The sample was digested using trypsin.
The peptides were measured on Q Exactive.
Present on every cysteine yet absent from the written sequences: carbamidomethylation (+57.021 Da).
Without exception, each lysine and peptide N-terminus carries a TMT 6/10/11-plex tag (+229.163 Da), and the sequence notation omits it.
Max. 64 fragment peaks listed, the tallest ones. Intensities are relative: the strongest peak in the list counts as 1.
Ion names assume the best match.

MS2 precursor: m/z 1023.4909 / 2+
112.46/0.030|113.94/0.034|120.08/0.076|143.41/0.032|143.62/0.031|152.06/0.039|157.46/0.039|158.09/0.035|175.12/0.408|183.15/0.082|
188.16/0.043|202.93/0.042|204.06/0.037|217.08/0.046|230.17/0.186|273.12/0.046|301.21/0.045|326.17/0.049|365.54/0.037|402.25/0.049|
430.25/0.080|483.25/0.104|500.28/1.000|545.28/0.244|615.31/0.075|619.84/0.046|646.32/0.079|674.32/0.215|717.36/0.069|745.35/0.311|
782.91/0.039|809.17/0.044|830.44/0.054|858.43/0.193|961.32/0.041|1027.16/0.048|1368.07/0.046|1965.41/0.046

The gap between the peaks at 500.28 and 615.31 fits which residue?
A residue mass of 115.03, that of aspartate (D), matches the observed gap of 115.03.

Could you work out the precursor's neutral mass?
Evaluating 2 × (m/z − 1.00728) gives 2044.967 Da.

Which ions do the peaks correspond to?
175.12 is y1; 500.28 is y4; 615.31 is y5; 301.21 is b1; 430.25 is b2; 545.28 is b3; 674.32 is b4; 745.35 is b5; 858.43 is b6; 158.09 is y1-NH3; 273.12 is y2-NH3; 483.25 is y4-NH3; 402.25 is a2; 646.32 is a4; 717.36 is a5; 830.44 is a6; 217.08 is internal SE; 326.17 is internal DPI; 230.17 is cleaved tag

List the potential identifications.
  AEDEALLSEEDDPIDR (firm)

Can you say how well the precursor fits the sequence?
The calculated m/z is 1023.4893, so the error is +1.6 ppm.

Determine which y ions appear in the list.
y1, y4 and y5.

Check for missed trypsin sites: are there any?
None were missed.

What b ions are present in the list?
b1, b2, b3, b4, b5 and b6.